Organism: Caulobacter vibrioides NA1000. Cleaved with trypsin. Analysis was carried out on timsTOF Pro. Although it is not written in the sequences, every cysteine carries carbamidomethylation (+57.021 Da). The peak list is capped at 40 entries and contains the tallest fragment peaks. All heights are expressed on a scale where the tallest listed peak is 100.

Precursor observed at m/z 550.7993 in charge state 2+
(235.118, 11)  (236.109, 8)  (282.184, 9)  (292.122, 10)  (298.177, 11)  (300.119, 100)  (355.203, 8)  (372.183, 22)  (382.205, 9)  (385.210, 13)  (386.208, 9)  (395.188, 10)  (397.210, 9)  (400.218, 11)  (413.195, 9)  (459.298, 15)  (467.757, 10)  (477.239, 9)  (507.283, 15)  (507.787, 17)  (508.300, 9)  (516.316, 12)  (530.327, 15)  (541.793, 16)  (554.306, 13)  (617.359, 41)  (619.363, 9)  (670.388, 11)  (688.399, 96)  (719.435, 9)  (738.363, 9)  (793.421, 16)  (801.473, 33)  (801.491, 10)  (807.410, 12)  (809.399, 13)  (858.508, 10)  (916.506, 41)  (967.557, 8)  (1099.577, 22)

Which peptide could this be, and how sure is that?
1) SPDIASAVAAAK (confidence 99%)

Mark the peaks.
300.119 is b3 | 395.188 is b4-H2O | 397.210 is int PDIA | 459.298 is y5 | 507.283 is y11 2+ | 507.787 is y11 2+ M+1 | 530.327 is y6 | 541.793 is precursor-H2O 2+ | 617.359 is y7 | 670.388 is y8-H2O | 688.399 is y8 | 801.491 is y9 | 916.506 is y10

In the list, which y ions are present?
y5, y6, y7, y8, y9, y10 and y11.

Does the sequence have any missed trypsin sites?
It has none.

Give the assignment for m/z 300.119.
The ion b3 gives the peak at m/z 300.119; it corresponds to the first 3 residues (SPD), charge 1+.

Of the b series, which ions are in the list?
b3.